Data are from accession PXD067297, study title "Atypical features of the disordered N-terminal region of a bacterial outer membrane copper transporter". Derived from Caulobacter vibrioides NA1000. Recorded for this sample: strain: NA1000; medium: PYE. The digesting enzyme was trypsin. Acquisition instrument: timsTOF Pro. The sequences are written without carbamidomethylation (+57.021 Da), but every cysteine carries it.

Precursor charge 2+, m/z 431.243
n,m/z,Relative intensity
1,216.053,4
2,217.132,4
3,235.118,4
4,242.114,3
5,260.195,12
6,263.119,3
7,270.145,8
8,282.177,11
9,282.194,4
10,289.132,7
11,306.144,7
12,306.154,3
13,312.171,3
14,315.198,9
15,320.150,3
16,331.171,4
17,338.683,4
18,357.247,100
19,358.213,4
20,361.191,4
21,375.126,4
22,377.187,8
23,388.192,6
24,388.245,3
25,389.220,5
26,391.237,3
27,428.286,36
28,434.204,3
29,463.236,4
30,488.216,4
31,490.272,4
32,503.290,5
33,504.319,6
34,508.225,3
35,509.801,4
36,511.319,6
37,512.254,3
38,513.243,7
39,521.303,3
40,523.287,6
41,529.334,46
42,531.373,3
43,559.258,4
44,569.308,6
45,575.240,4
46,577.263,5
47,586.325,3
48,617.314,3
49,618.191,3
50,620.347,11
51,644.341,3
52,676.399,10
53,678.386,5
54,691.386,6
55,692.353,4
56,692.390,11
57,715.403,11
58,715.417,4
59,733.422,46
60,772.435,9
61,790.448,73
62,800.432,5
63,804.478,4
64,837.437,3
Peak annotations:
260.195  y2 +LK
357.247  y3 +P
428.286  y4 +A
529.334  y5 +T
676.399  y6 +F
733.422  y7 +G
790.448  y8 +G
434.204  b5
511.319  y5-H2O
715.417  y7-H2O
358.213  y7-H2O^2
772.435  y8-H2O
270.145  TAP internal
306.144  GFT internal
Potential peptides:
  AGGFTAPLK [firm]
Modifications: none
Chemical formula: C40H64N10O11
Explained intensity: 60%
Taxon: Caulobacter vibrioides
Residues whose order the peaks leave open: L8-K9